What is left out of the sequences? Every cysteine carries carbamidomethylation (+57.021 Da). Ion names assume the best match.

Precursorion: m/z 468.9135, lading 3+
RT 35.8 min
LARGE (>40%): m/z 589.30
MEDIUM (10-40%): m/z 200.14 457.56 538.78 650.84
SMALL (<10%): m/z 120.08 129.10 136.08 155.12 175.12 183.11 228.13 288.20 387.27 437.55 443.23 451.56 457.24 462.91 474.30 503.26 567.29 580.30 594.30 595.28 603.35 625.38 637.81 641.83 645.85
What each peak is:
y1: 175.12
a2: 200.14
b2: 228.13
y2: 288.20
y3: 387.27
precursor-H2O³⁺: 462.91
y4: 474.30
y8²⁺: 503.26
y9²⁺: 538.78
y10-H2O²⁺: 580.30
y10²⁺: 589.30
y5: 603.35
y11²⁺: 645.85
Peptide call: NLTARDMESVLR (0.99)
Modifications: none | Theoretical neutral mass: 1403.7191 Da | Error: -0.3 ppm | Bond coverage: 9 of 11 | Observed mass: 1403.719 Da

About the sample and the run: Experimental condition: run type: standard. Fragmentation method: HCD. Material: synthetic peptides.